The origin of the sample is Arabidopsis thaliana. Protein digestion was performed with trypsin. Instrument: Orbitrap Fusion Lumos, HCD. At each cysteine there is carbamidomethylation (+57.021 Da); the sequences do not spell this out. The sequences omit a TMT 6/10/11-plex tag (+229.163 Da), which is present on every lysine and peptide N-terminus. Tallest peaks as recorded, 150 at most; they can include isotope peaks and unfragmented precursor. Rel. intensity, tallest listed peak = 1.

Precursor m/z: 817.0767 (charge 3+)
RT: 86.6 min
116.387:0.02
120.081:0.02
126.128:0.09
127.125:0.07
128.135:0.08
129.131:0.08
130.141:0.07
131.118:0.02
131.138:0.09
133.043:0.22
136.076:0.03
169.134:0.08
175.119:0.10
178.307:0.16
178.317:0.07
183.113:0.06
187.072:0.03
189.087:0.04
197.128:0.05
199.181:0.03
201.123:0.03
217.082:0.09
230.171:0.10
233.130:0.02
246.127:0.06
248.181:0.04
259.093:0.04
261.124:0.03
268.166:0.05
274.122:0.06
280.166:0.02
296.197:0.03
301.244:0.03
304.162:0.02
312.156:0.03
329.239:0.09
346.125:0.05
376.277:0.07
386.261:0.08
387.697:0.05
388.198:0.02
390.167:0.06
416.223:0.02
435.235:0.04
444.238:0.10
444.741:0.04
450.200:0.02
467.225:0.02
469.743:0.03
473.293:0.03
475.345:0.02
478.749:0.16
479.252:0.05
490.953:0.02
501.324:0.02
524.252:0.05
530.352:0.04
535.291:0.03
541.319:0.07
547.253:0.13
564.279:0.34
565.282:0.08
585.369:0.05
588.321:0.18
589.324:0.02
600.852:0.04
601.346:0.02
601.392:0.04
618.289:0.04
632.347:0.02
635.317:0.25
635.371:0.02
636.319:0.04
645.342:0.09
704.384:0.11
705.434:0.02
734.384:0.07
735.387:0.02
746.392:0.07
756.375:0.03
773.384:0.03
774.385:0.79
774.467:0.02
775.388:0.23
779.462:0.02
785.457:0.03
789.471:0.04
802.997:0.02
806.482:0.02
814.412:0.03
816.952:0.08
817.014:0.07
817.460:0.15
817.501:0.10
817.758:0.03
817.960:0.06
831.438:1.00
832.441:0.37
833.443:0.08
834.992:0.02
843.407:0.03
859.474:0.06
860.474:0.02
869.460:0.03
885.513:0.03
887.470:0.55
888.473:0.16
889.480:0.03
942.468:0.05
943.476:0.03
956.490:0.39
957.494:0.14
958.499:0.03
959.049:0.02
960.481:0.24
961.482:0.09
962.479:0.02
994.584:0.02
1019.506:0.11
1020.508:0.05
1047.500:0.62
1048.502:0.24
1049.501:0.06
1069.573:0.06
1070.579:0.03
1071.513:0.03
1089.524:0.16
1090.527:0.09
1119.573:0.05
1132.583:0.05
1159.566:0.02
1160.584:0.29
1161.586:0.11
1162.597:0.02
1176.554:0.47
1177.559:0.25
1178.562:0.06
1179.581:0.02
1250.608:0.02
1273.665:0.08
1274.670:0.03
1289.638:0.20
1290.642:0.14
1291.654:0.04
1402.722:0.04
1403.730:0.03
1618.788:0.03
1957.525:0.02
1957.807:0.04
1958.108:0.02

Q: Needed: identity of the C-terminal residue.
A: The residue is arginine (R).

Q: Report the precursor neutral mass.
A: Using (m/z − 1.00728) × 3, the mass is 2448.208 Da.

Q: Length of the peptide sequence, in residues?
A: A total of 20 residues.

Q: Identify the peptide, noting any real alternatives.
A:
#1 GVSDGELCIISEEPVAPYER, very strong, 99%

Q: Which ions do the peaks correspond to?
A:
reporter ion 126.128
reporter ion 127.125
reporter ion 128.135
reporter ion 129.131
reporter ion 130.141
reporter ion 131.138
immonium C(cam) 133.043
immonium Y 136.076
int. PV-CO 169.134
y1 175.119
int. IS-H2O 183.113
int. GE 187.072
int. SE-CO 189.087
int. PV 197.128
int. IS 201.123
int. SE 217.082
intact tag 230.171
int. PY-CO 233.130
int. LC-CO 246.127
int. EE 259.093
int. PY 261.124
int. PVA 268.166
int. LC 274.122
y2 304.162
int. SEE 346.125
b2 386.261
int. PYE 390.167
y7++ 416.223
y3-NH3 450.200
y3 467.225
b3 473.293
y4-NH3 547.253
y4 564.279
y4 M+1 565.282
b4 588.321
b4 M+1 589.324
y5-NH3 618.289
y5 635.317
y5 M+1 636.319
b5 645.342
y6 734.384
y6 M+1 735.387
a6 746.392
b6-H2O 756.375
b6 774.385
b6 M+1 775.388
y7-NH3 814.412
y7 831.438
y7 M+1 832.441
y7 M+2 833.443
a7 859.474
a7 M+1 860.474
b7-H2O 869.460
b7 887.470
b7 M+1 888.473
b7 M+2 889.480
y8-H2O 942.468
y8-H2O M+1 943.476
y8 960.481
y8 M+1 961.482
y8 M+2 962.479
a8 1019.506
a8 M+1 1020.508
b8 1047.500
b8 M+1 1048.502
b8 M+2 1049.501
y9-H2O 1071.513
y9 1089.524
y9 M+1 1090.527
a9 1132.583
b9 1160.584
b9 M+1 1161.586
b9 M+2 1162.597
y10 1176.554
y10 M+1 1177.559
y10 M+2 1178.562
b10 1273.665
b10 M+1 1274.670
y11 1289.638
y11 M+1 1290.642
y11 M+2 1291.654
y12 1402.722
y12 M+1 1403.730
b13 1618.788

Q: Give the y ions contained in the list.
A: y1, y2, y3, y4, y5, y6, y7, y8, y9, y10, y11 and y12.

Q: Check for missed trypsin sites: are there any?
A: No.